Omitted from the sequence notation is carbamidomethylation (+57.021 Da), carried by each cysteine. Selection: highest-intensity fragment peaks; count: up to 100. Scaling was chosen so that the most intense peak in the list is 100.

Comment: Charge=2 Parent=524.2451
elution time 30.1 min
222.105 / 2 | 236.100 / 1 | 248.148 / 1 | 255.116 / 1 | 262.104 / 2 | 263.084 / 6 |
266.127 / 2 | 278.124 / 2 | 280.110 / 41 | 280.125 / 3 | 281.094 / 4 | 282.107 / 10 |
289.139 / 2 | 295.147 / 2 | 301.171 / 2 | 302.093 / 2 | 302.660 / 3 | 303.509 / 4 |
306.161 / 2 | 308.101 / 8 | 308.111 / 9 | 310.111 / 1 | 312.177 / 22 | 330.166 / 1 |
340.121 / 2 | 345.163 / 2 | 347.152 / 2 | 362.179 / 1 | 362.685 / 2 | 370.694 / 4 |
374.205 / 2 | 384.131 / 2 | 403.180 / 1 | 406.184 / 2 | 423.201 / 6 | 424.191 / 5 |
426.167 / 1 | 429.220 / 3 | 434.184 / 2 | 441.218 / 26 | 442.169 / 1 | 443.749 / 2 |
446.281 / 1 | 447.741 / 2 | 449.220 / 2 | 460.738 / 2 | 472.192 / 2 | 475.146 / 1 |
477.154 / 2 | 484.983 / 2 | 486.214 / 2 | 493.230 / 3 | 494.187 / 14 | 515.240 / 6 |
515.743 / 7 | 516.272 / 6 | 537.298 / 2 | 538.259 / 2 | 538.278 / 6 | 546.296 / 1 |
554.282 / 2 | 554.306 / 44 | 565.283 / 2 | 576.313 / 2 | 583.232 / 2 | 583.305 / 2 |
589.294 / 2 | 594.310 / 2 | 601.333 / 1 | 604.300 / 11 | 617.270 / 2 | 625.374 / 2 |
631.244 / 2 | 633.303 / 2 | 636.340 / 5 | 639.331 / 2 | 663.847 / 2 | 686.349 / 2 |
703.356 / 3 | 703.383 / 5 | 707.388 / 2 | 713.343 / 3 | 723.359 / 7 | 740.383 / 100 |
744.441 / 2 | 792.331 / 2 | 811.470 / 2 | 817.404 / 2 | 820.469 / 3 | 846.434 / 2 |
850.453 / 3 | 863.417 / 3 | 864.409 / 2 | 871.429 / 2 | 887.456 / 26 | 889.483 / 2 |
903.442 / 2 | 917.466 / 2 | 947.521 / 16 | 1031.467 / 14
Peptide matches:
1. CFWLEHR, 99%
Matched intensity: 57%; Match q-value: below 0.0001; Protein match: ATP-binding protein Uup (uup, Q45978); Taxon: Caulobacter vibrioides; Order taken from the database: H6-R7
Assignments:
* 312.177 = y2
* 441.218 = y3
* 554.306 = y4
* 740.383 = y5
* 370.694 = y5++
* 887.456 = y6
* 308.111 = b2
* 494.187 = b3
* 295.147 = y2-NH3
* 424.191 = y3-NH3
* 723.359 = y5-NH3
* 362.179 = y5-NH3++
* 280.110 = a2
* 515.240 = p-H2O++
* 515.743 = p-H2O++ 13C

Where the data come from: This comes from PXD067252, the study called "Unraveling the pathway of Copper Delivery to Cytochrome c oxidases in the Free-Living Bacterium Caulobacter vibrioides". The biological source of the sample is Caulobacter vibrioides NA1000. Sample conditions: strain: NA1000; material: whole cells. The digesting enzyme was trypsin. Instrument = timsTOF Pro.